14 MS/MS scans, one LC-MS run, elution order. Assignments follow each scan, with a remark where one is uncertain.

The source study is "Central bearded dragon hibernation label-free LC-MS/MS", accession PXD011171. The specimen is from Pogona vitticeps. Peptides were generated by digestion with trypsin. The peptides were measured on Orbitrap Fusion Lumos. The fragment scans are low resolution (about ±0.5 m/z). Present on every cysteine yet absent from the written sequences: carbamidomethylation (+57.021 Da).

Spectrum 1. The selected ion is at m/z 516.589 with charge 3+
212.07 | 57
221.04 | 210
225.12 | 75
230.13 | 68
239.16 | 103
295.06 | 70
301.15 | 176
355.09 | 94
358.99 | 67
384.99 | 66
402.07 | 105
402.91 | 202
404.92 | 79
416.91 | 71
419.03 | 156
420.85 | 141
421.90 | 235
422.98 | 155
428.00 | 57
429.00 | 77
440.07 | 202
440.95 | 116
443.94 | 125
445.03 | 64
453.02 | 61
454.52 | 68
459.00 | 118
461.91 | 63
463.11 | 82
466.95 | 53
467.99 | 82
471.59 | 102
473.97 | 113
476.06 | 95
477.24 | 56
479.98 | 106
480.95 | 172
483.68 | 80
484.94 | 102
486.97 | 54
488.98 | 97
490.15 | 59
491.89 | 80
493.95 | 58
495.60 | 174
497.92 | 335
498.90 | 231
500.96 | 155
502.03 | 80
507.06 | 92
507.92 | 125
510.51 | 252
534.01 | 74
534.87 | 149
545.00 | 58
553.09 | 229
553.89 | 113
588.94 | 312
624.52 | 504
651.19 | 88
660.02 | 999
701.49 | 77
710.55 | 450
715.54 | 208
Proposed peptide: none found

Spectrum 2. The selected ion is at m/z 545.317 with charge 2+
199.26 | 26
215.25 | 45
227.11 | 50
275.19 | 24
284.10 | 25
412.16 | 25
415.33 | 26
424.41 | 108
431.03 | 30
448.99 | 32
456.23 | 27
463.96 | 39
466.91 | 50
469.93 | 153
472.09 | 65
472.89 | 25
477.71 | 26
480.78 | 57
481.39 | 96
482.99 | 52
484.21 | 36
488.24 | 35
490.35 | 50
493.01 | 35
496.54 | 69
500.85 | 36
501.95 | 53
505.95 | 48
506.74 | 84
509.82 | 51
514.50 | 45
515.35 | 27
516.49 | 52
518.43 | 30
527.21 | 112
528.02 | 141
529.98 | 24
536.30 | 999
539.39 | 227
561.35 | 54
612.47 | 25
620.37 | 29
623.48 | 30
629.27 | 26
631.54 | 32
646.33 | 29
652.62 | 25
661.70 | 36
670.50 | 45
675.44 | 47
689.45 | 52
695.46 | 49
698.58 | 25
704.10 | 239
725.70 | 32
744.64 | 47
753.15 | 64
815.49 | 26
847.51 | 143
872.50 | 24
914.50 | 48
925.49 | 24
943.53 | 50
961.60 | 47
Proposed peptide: ELGTKASKGAK (0.90)
Mods: none
Annotation: [(275.19, "y3"), (490.35, "y5"), (561.35, "y6"), (689.45, "y7"), (847.51, "y9"), (424.41, "y9++"), (815.49, "b8"), (872.50, "b9"), (925.49, "b10-H2O"), (215.25, "a2"), (536.30, "parent-H2O++")]

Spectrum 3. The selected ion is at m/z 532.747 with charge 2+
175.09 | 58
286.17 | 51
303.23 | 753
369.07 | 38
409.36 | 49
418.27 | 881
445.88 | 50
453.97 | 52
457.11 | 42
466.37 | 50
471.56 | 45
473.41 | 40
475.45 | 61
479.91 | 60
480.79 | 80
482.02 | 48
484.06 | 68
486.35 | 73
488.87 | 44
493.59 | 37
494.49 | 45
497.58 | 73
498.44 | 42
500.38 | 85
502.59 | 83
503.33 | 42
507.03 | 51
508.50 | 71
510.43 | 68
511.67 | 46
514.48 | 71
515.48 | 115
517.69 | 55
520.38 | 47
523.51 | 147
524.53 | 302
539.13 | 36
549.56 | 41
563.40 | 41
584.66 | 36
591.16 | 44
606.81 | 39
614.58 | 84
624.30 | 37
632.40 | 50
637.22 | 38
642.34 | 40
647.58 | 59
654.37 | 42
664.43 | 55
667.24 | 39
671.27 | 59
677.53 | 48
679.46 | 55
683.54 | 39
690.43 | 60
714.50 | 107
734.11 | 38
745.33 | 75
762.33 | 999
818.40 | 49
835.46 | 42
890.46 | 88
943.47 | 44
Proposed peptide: NDFRNDQR (0.65)
Annotation: [(175.09, "y1"), (303.23, "y2"), (418.27, "y3"), (835.46, "y6"), (762.33, "b6"), (890.46, "b7"), (286.17, "y2-NH3"), (818.40, "y6-NH3"), (745.33, "b6-NH3"), (523.51, "parent-H2O++")]

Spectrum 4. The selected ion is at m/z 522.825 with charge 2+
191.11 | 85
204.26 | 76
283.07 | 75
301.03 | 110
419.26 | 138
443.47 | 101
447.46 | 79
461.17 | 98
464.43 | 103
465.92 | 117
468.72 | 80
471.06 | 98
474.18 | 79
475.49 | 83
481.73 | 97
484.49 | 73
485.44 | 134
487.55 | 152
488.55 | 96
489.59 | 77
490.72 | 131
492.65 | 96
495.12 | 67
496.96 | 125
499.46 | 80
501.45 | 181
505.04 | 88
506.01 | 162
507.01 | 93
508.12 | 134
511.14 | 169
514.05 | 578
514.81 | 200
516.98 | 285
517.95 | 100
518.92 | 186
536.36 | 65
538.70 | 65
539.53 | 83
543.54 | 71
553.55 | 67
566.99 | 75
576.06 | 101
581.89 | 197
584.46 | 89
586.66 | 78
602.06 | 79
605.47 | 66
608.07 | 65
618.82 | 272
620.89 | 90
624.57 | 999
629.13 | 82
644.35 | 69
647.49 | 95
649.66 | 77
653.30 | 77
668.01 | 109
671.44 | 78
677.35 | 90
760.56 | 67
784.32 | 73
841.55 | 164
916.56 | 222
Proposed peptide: KGVITVKDGK (0.65)
Annotation: [(204.26, "y2"), (447.46, "y4"), (647.49, "y6"), (760.56, "y7"), (916.56, "y9"), (499.46, "b5"), (841.55, "b8"), (514.05, "parent-H2O++")]

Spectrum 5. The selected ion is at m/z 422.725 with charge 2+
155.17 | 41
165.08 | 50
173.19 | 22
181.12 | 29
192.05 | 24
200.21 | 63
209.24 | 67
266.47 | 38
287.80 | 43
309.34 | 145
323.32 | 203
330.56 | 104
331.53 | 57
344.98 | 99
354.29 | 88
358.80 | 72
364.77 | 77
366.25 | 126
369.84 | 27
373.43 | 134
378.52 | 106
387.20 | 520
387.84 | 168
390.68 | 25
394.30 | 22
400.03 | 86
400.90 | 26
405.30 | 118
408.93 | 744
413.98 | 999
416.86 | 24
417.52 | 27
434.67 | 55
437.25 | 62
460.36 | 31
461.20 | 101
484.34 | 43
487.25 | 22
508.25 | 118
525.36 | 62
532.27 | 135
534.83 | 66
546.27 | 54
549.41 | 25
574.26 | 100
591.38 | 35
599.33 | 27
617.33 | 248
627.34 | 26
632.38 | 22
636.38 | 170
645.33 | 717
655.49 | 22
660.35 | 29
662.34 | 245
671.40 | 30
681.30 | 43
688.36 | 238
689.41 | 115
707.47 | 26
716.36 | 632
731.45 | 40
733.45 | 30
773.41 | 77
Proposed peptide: not identified

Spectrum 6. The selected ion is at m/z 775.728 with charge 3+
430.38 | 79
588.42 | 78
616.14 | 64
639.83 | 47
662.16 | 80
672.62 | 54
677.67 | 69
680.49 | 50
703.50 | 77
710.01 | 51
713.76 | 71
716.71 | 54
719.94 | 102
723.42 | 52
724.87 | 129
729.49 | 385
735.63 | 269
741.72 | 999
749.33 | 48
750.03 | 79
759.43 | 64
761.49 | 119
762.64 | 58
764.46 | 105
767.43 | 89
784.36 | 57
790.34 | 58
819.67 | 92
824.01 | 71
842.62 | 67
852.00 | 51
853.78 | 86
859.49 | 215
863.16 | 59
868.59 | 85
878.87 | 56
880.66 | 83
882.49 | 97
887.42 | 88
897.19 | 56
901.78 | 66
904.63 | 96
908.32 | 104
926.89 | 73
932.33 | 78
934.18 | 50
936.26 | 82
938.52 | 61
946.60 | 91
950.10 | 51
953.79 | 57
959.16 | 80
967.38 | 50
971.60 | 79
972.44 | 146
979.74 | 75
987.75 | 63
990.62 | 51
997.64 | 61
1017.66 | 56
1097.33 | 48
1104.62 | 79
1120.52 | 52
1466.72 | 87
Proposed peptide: GTYSTLREPVTSSSPSSPSRTK (0.90)
Mods: none
Annotation: [(588.42, "y5"), (859.49, "y8"), (430.38, "y8++"), (946.60, "y9"), (1120.52, "y11"), (852.00, "y16++"), (959.16, "y18++"), (1104.62, "b10"), (1466.72, "b14"), (761.49, "b7-H2O"), (724.87, "b14-H2O++"), (908.32, "b8 or y17++"), (762.64, "b7-H2O 13C")]

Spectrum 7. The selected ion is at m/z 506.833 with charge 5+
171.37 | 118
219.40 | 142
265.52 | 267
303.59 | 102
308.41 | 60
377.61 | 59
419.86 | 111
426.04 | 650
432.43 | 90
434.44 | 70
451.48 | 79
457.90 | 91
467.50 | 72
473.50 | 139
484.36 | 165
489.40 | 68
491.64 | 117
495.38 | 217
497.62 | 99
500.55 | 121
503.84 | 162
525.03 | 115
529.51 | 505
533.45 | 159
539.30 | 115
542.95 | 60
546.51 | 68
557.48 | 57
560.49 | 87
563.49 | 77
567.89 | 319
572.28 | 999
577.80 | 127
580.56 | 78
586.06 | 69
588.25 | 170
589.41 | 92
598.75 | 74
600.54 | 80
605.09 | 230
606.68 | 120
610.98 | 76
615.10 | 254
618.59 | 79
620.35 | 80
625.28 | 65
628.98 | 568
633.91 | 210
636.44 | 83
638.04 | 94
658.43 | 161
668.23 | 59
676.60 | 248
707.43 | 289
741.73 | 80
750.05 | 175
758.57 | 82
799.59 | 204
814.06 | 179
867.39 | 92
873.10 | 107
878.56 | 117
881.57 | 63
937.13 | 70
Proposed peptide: no peptide assigned

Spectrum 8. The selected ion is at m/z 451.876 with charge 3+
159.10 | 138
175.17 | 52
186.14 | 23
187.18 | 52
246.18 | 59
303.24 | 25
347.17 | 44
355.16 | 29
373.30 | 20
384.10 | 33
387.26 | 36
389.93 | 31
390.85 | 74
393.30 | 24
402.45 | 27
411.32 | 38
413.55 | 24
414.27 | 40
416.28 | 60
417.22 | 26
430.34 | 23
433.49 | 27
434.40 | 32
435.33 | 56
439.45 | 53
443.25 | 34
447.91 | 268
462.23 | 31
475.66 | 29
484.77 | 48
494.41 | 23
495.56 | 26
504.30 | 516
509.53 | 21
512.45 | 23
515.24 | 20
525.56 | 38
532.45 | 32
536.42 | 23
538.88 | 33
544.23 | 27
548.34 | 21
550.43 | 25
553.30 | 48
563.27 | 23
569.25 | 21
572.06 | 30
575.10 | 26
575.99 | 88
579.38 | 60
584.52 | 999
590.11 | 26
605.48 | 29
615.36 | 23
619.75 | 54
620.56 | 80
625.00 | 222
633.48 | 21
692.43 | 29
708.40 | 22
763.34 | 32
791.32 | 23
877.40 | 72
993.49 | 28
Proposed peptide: DACLNARCFAR (0.99)
Mods: only the fixed ones
Annotation: [(175.17, "y1"), (246.18, "y2"), (393.30, "y3"), (553.30, "y4"), (390.85, "y6++"), (447.91, "y7++"), (504.30, "y8++"), (584.52, "y9++"), (187.18, "b2"), (347.17, "b3"), (575.99, "y9-NH3++"), (159.10, "a2")]

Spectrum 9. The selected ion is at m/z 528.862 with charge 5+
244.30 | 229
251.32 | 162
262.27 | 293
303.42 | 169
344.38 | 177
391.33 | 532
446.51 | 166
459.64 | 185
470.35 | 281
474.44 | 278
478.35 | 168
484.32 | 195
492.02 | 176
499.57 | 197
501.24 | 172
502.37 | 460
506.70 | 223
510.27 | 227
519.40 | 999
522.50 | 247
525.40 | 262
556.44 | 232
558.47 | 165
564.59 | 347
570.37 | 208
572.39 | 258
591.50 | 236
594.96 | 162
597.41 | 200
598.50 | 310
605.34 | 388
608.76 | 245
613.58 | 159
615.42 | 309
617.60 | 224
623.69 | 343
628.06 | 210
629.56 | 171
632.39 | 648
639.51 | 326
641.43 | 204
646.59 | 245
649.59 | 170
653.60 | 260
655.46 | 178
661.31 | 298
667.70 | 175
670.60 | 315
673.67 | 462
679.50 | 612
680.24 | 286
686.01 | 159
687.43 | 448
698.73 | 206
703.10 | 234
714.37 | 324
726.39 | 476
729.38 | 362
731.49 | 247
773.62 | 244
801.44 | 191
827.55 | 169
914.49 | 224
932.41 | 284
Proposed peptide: no confident match

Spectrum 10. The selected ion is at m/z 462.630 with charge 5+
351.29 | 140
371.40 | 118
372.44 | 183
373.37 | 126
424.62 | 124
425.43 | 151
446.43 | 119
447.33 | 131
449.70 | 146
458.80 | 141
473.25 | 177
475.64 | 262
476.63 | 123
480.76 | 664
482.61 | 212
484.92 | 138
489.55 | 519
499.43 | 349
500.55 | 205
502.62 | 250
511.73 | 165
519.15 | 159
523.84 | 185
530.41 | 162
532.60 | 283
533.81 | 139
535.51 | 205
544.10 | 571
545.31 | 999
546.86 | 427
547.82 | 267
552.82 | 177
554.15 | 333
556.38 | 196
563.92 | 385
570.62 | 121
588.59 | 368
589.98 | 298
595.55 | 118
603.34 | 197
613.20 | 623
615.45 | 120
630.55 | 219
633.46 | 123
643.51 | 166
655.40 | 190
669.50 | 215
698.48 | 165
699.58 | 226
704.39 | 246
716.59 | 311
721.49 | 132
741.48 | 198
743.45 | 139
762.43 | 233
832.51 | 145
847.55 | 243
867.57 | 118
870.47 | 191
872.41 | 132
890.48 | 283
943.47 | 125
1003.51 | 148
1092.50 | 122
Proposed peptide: unassigned

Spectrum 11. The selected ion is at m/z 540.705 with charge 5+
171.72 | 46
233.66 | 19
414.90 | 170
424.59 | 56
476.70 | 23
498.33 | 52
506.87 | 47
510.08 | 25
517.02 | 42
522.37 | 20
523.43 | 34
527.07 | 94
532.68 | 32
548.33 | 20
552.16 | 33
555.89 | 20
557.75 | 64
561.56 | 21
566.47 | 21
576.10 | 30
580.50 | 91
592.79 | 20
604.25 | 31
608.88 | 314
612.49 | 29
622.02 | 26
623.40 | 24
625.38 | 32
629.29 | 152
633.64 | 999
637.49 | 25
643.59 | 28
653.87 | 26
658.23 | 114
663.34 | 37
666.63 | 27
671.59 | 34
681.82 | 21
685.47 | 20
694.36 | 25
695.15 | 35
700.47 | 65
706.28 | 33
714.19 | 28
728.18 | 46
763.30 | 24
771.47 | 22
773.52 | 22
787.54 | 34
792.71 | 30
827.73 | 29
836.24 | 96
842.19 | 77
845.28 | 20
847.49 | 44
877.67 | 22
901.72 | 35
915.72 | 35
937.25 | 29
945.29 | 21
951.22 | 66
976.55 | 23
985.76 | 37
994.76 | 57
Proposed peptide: no confident match

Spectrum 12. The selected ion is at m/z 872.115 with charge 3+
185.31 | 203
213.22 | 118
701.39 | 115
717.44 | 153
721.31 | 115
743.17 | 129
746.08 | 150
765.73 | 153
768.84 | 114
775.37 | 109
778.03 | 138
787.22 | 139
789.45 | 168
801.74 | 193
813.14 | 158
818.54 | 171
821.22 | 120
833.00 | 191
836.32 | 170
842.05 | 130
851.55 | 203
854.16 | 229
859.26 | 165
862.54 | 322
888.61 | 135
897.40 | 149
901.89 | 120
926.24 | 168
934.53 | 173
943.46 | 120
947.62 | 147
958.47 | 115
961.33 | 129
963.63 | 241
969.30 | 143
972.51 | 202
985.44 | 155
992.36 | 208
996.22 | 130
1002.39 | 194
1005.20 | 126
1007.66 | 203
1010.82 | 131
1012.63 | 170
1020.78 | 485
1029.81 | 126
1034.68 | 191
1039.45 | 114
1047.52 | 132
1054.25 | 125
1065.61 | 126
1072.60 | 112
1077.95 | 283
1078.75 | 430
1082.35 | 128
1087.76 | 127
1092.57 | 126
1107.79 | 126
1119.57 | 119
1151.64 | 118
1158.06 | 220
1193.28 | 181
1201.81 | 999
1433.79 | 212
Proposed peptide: VISCDGGGGALGHPKVYINLDKDTK (0.90)
Mods: only the fixed ones
Annotation: [(1433.79, "y12"), (717.44, "y12++"), (963.63, "y18++"), (992.36, "y19++"), (1020.78, "y20++"), (1077.95, "y21++"), (1158.06, "y22++"), (1201.81, "y23++"), (801.74, "y23+++"), (213.22, "b2"), (1005.20, "b20++"), (701.39, "y6-H2O"), (1092.57, "y9-NH3"), (996.22, "b20-H2O++"), (185.31, "a2"), (775.37, "a9")]

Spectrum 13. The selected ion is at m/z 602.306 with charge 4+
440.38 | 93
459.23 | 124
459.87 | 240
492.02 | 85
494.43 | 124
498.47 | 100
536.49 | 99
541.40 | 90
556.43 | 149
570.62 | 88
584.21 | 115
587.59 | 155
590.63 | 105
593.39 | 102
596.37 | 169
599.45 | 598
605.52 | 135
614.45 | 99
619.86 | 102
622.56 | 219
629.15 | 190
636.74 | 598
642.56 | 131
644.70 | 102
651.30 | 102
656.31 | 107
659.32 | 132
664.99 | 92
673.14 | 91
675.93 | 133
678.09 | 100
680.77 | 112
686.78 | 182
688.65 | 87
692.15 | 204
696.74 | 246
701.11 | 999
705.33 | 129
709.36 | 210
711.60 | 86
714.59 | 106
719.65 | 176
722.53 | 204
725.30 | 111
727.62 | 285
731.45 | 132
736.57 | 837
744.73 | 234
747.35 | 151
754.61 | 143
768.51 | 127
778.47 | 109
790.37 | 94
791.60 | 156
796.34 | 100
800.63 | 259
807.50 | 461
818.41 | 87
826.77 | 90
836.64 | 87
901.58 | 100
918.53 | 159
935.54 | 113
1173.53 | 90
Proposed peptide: VKSYKHQAEEAEAQANQYLAK (0.90)
Mods: none
Annotation: [(494.43, "y4"), (622.56, "y5"), (736.57, "y6"), (807.50, "y7"), (935.54, "y8"), (768.51, "y14++"), (536.49, "b9++"), (636.74, "b11++"), (701.11, "b12++"), (800.63, "b14++")]

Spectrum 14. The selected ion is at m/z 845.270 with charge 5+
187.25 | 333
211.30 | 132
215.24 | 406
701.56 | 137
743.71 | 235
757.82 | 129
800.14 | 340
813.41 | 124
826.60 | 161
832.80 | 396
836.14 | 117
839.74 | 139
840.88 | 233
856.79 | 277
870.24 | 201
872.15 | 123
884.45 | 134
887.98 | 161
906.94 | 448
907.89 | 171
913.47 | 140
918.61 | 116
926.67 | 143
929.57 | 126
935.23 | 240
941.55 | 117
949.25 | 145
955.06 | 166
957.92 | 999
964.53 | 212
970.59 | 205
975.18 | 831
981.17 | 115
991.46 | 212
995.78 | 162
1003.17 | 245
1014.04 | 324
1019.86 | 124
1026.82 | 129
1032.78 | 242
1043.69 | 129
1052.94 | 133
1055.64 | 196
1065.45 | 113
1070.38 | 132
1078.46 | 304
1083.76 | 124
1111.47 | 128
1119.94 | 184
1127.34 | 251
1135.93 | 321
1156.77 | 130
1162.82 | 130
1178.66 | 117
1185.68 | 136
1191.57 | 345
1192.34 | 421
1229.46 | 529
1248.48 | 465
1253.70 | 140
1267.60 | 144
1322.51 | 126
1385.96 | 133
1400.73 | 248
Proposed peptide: no reliable match